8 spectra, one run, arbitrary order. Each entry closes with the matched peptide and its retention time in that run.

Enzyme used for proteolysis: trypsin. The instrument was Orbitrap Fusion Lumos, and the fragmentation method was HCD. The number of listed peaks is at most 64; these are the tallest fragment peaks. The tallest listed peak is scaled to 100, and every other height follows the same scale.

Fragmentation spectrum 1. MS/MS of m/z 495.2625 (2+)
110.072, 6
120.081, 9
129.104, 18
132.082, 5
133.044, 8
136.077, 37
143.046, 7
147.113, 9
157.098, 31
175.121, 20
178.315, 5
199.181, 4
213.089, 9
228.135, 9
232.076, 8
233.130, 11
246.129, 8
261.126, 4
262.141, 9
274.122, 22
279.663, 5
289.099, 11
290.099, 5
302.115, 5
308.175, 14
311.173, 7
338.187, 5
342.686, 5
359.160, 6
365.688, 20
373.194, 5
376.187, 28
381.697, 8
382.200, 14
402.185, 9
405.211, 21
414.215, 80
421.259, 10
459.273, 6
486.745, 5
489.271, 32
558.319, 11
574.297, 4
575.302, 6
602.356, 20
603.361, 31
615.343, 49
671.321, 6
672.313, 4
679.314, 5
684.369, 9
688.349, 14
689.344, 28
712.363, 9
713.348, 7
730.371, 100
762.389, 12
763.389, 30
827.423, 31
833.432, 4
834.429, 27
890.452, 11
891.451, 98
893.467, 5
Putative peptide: VGAC[+57.0215]IINDK - 99%
Assigned peaks:
* 147.113 = y_1
* 262.141 = y_2
* 376.187 = y_3
* 489.271 = y_4
* 602.356 = y_5
* 762.389 = y_6
* 381.697 = y_6++
* 833.432 = y_7
* 890.452 = y_8
* 157.098 = b_2
* 228.135 = b_3
* 359.160 = y_3-NH3
* 129.104 = a_2
* 486.745 = precursor-NH3++
* 133.044 = Imm-C(cam)
RT (min): 38.1

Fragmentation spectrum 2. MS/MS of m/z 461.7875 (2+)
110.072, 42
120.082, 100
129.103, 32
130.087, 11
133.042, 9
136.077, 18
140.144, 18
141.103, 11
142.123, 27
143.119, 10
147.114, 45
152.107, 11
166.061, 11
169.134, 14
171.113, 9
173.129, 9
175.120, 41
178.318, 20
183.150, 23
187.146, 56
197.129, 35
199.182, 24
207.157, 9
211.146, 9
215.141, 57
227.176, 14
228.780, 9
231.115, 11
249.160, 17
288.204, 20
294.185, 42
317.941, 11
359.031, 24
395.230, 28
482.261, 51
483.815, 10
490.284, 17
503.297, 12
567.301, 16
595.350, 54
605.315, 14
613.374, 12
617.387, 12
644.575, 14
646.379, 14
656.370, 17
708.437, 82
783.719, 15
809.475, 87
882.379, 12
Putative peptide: ITLLSTFK - 99%
Assigned peaks:
* 147.114 = y_1
* 294.185 = y_2
* 395.230 = y_3
* 482.261 = y_4
* 595.350 = y_5
* 708.437 = y_6
* 809.475 = y_7
* 215.141 = b_2
* 129.103 = y_1-H2O
* 130.087 = y_1-NH3
* 197.129 = b_2-H2O
* 187.146 = a_2
* 199.182 = int. LL-CO
* 227.176 = int. LL
* 120.082 = Imm-F
RT (min): 56.4

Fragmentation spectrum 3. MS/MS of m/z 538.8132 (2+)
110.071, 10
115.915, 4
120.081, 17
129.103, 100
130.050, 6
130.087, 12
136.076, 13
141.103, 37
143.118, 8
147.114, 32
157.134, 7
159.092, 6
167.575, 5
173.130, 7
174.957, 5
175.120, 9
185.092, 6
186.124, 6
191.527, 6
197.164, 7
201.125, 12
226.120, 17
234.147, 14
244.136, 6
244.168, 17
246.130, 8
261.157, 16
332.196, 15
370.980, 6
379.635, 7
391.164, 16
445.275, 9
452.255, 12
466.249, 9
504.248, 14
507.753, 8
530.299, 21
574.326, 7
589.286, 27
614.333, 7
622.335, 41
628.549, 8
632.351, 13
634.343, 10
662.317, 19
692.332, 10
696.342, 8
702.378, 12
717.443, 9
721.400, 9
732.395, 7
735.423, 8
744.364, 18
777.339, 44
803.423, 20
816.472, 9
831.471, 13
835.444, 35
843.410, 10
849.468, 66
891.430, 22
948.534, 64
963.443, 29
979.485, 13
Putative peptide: KLNEFLANK - 99%
Assigned peaks:
* 147.114 = y_1
* 261.157 = y_2
* 332.196 = y_3
* 445.275 = y_4
* 721.400 = y_6
* 835.444 = y_7
* 948.534 = y_8
* 632.351 = b_5
* 816.472 = b_7
* 129.103 = y_1-H2O
* 130.087 = y_1-NH3
* 244.136 = y_2-NH3
* 466.249 = y_8-NH3++
* 614.333 = b_5-H2O
* 530.299 = precursor-NH3++
* 391.164 = int. NEF
* 120.081 = Imm-F
RT (min): 38.1

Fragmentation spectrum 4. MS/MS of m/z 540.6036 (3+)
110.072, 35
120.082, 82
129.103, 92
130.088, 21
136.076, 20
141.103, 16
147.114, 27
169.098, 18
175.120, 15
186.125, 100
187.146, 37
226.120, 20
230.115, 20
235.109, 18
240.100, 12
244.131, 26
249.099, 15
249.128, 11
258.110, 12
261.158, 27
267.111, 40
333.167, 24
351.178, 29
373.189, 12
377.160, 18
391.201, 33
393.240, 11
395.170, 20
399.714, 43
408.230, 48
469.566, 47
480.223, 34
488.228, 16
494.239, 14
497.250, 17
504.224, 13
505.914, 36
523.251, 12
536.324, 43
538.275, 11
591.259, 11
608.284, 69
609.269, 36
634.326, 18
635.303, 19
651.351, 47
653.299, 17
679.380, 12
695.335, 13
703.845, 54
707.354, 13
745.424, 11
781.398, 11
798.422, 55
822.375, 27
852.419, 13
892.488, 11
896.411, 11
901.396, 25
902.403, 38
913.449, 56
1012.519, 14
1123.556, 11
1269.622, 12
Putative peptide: NVHEQVDFDKFNK - 99%
Assigned peaks:
* 147.114 = y_1
* 261.158 = y_2
* 408.230 = y_3
* 536.324 = y_4
* 651.351 = y_5
* 798.422 = y_6
* 399.714 = y_6++
* 913.449 = y_7
* 1012.519 = y_8
* 1269.622 = y_10
* 703.845 = y_11++
* 469.566 = y_11+++
* 351.178 = b_3
* 480.223 = b_4
* 608.284 = b_5
* 707.354 = b_6
* 822.375 = b_7
* 129.103 = y_1-H2O
* 130.088 = y_1-NH3
* 244.131 = y_2-NH3
* 391.201 = y_3-NH3
* 634.326 = y_5-NH3
* 781.398 = y_6-NH3
* 1123.556 = y_9-NH3
* 695.335 = y_11-NH3++
* 333.167 = b_3-H2O
* 591.259 = b_5-NH3
* 186.125 = a_2
* 230.115 = int. EQ-CO
* 240.100 = int. EQ-H2O
* 249.099 = int. HE-H2O
* 258.110 = int. EQ
* 267.111 = int. HE
* 377.160 = int. HEQ-H2O
* 395.170 = int. HEQ
* 494.239 = int. VHEQ
* 110.072 = Imm-H
* 120.082 = Imm-F
RT (min): 41.8

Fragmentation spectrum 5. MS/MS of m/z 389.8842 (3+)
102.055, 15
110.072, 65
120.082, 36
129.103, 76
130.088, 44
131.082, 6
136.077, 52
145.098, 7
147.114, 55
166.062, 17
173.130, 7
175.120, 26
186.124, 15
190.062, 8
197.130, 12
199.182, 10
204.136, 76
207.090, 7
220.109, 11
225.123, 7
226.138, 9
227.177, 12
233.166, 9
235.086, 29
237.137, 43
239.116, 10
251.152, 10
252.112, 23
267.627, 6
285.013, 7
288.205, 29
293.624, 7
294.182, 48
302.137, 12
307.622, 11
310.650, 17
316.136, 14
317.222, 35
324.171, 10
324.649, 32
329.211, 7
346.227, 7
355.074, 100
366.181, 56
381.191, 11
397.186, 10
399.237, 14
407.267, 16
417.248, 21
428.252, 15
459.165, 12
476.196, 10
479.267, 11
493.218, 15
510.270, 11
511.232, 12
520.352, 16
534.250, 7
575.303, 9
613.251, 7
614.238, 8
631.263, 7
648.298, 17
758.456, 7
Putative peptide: NHSATHLLFK - 99%
Assigned peaks:
* 147.114 = y_1
* 294.182 = y_2
* 407.267 = y_3
* 204.136 = y_3++
* 520.352 = y_4
* 329.211 = y_5++
* 758.456 = y_6
* 252.112 = b_2
* 511.232 = b_5
* 648.298 = b_6
* 324.649 = b_6++
* 381.191 = b_7++
* 129.103 = y_1-H2O
* 130.088 = y_1-NH3
* 235.086 = b_2-NH3
* 493.218 = b_5-H2O
* 631.263 = b_6-NH3
* 316.136 = b_6-NH3++
* 397.186 = int. HSAT
* 110.072 = Imm-H
* 120.082 = Imm-F
RT (min): 28.5

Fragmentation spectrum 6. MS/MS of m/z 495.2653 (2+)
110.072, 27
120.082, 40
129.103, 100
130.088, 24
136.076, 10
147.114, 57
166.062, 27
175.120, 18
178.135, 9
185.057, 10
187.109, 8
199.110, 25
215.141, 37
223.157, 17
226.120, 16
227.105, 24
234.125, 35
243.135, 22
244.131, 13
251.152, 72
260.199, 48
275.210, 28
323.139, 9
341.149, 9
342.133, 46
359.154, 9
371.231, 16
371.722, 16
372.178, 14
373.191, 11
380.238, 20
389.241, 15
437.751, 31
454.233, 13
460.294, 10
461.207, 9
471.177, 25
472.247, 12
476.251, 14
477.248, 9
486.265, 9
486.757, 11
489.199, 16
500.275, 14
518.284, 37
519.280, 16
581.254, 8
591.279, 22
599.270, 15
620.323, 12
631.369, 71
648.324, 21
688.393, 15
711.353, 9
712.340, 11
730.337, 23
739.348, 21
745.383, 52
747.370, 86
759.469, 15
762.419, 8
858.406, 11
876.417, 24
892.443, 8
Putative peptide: DDKIEELK - 99%
Assigned peaks:
* 147.114 = y_1
* 260.199 = y_2
* 389.241 = y_3
* 518.284 = y_4
* 631.369 = y_5
* 759.469 = y_6
* 380.238 = y_6++
* 437.751 = y_7++
* 359.154 = b_3
* 472.247 = b_4
* 730.337 = b_6
* 129.103 = y_1-H2O
* 130.088 = y_1-NH3
* 371.231 = y_3-H2O
* 500.275 = y_4-H2O
* 371.722 = y_6-NH3++
* 341.149 = b_3-H2O
* 342.133 = b_3-NH3
* 454.233 = b_4-H2O
* 486.265 = precursor-H2O++
* 486.757 = precursor-NH3++
* 372.178 = int. IEE
Further peaks fit a co-eluting peptide: LHPEDFPEEDKK/3 at m/z 495.25, with b_2 251.152, y_2 275.210, b_4 477.248, y_4 519.280, y_5 648.324, b_6 739.348, y_6 745.383
RT (min): 30.8

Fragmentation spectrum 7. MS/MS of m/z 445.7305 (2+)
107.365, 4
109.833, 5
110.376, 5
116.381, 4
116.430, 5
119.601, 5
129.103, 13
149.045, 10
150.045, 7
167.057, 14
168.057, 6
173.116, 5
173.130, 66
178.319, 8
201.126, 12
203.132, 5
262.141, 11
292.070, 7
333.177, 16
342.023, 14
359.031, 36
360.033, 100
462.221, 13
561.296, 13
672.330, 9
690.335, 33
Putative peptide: TVEVEADK - 99%
Assigned peaks:
* 262.141 = y_2
* 333.177 = y_3
* 462.221 = y_4
* 561.296 = y_5
* 690.335 = y_6
* 201.126 = b_2
* 129.103 = y_1-H2O
* 672.330 = y_6-H2O
* 173.130 = a_2
RT (min): 19.1

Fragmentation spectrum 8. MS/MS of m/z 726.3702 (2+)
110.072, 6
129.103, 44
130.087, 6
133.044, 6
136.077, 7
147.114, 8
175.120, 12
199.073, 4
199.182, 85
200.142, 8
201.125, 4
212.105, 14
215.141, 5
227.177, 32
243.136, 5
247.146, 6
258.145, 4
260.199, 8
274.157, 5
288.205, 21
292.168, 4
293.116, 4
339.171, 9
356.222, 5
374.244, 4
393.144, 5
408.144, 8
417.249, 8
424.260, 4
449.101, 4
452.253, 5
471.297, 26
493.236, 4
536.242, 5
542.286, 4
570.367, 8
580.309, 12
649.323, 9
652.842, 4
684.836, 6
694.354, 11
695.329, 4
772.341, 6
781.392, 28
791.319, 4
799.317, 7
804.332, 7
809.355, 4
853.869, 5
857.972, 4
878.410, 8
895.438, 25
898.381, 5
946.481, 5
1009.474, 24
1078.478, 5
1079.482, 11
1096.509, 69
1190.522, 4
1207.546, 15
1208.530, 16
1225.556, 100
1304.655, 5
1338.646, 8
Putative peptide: IIESNNSNYELR - 99%
Assigned peaks:
* 175.120 = y_1
* 288.205 = y_2
* 417.249 = y_3
* 580.309 = y_4
* 694.354 = y_5
* 781.392 = y_6
* 895.438 = y_7
* 1009.474 = y_8
* 1096.509 = y_9
* 1225.556 = y_10
* 1338.646 = y_11
* 227.177 = b_2
* 356.222 = b_3
* 878.410 = y_7-NH3
* 1079.482 = y_9-NH3
* 1207.546 = y_10-H2O
* 1208.530 = y_10-NH3
* 199.182 = a_2
* 215.141 = int. IE-CO
* 243.136 = int. IE
* 293.116 = int. YE
* 136.077 = Imm-Y
Further peaks fit a co-eluting peptide: KYEDIC[+57.0215]PSTHNM[+15.9949]DVPNIK/3 at m/z 726.34, with y_1 147.114, y_2 260.199, b_2 292.168, y_3 374.244, y_4 471.297, b_4 536.242, y_5 570.367, b_5 649.323, b_6 809.355
RT (min): 43.7